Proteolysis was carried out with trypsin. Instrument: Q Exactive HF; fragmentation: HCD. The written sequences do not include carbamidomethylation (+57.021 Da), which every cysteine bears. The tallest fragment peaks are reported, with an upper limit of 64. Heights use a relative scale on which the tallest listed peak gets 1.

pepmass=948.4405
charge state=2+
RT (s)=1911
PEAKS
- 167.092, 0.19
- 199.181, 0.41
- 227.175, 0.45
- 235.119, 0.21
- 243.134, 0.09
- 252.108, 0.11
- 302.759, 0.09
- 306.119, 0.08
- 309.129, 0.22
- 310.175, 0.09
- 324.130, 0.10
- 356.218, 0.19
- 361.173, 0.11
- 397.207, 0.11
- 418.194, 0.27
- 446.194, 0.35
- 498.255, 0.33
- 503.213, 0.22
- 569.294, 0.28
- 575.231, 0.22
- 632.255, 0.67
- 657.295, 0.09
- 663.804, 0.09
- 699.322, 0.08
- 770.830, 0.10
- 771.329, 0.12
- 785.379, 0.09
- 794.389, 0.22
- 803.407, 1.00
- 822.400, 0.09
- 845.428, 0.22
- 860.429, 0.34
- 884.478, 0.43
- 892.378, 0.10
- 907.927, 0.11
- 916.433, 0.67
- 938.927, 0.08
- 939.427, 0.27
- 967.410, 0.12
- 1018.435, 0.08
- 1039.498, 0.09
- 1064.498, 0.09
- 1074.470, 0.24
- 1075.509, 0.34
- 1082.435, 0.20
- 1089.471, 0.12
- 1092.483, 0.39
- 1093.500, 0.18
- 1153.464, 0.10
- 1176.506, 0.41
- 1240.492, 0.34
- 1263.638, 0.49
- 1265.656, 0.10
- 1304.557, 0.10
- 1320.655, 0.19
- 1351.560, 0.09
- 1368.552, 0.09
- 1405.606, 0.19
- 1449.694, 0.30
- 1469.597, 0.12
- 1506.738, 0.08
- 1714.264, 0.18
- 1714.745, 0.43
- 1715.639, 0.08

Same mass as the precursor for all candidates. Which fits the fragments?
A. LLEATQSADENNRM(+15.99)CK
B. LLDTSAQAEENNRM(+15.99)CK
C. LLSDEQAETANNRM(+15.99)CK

A, LLEATQSADENNRM(+15.99)CK. b and y ions matched: 9 for A, 2 for B and 1 for C.

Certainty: 90%
Fragment annotation: 199.181 -> a2; 227.175 -> b2; 356.218 -> b3; 770.830 -> y13^2+; 771.329 -> y13^2+ isotope; 916.433 -> prec-CH4SO^2+; 939.427 -> prec-H2O^2+; 967.410 -> y7; 1018.435 -> y8-CH4SO; 1082.435 -> y8; 1089.471 -> y9-CH4SO; 1153.464 -> y9; 1176.506 -> y10-CH4SO; 1240.492 -> y10; 1304.557 -> y11-CH4SO; 1351.560 -> y11-NH3; 1368.552 -> y11; 1405.606 -> y12-CH4SO; 1469.597 -> y12